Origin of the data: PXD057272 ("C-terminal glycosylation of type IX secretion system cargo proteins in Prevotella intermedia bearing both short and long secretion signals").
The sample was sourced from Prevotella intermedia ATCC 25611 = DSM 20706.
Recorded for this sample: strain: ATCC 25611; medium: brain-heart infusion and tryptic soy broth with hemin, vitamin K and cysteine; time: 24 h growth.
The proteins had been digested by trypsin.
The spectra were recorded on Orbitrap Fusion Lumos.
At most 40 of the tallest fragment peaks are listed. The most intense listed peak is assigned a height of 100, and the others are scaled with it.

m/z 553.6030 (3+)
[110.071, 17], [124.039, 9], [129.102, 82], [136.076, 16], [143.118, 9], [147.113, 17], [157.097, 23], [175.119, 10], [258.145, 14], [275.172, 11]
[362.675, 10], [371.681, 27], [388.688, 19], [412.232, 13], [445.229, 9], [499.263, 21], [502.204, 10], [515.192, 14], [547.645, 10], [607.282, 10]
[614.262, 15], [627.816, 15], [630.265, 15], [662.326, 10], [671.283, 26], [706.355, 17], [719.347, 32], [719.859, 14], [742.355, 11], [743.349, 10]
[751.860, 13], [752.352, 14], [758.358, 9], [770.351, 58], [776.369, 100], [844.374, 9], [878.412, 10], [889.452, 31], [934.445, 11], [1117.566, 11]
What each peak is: none
Plausible peptides: no peptide assigned
Precursor neutral mass: 1657.787 Da